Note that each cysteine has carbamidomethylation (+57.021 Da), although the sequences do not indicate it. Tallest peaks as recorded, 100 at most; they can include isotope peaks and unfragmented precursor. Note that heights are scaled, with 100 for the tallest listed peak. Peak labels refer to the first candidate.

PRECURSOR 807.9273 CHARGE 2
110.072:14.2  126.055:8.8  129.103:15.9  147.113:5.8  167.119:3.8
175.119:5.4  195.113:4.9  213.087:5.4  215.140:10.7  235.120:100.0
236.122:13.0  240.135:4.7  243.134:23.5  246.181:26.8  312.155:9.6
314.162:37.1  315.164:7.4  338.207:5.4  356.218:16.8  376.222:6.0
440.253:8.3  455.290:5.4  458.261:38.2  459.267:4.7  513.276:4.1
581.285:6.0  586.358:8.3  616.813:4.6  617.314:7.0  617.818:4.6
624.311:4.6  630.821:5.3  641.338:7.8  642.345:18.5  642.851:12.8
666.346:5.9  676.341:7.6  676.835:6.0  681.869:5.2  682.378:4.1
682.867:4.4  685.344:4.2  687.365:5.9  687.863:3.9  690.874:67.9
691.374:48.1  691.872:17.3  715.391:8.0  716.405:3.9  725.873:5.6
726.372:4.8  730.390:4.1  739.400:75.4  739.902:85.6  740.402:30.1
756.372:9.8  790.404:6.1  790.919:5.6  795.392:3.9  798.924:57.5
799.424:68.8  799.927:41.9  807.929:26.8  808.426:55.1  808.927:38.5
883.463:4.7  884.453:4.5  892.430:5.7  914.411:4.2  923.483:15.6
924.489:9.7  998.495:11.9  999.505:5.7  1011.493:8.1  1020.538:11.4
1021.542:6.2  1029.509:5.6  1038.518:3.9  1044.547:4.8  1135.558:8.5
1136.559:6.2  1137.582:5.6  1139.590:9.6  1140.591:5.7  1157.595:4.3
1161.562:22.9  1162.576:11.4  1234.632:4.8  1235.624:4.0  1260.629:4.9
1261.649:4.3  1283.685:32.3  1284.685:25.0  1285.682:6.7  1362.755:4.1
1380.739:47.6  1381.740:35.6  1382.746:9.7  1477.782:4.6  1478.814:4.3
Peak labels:
b2 235.120
y14 2+ isotope 739.902
y14 2+ 739.400
prec-NH3 2+ 799.424
y13 2+ 690.874
prec-H2O 2+ 798.924
y13 2+ isotope 691.374
y13 1380.739
prec-NH3 2+ isotope 799.927
y4 458.261
b3-H2O 314.162
y13 isotope 1381.740
y12 1283.685
y14 2+ 2nd isotope 740.402
y2 246.181
prec 2+ 807.929
y12 isotope 1284.685
internal-LE 243.134
y12 2+ 642.345
y13 2+ 2nd isotope 691.872
y1-H2O 129.103
imm H 110.072
b2 isotope 236.122
y12 2+ isotope 642.851
internal-LE-CO 215.140
y13 2nd isotope 1382.746
internal-PDV 312.155
b11-H2O 1139.590
y4-H2O 440.253
y5 586.358
b10-H2O 1011.493
y6 715.391
b13-H2O 2+ 676.341
b3-H2O isotope 315.164
y12 2nd isotope 1285.682
b13-NH3 2+ 676.835
y1 147.113
b11-H2O isotope 1140.591
b14-H2O 2+ 725.873
b10 1029.509
internal-PD 213.087
y13-H2O 2+ 681.869
internal-PP 195.113
b14-H2O 2+ isotope 726.372
y9 1044.547
internal-PAA 240.135
y4 isotope 459.267
y14 1477.782
b11 1157.595
b13 2+ 685.344
y14-H2O 2+ 730.390
internal-PP-CO 167.119
Match: HPPPAASLEEKPDVK (99%)
Molecular formula: C72H115N19O23
Calculated mass: 1613.8413 Da
Mass error: -0.8 ppm
Backbone bonds with an ion: 9 of 14
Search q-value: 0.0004
Protein: Spermatogenesis-associated protein 33 (SPATA33, Q96N06)
Protein's organism: Homo sapiens
Observed mass: 1613.840 Da
Order taken from the database: P4-A6, S7-E9, P12-D13

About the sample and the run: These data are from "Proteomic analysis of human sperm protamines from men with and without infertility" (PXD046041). The material is from Homo sapiens. Sample conditions: material: sperm; extract: acid-extracted protamines, gel bands of protamine 1 and 2. The proteins underwent trypsin digestion. Instrument: Orbitrap Fusion Lumos.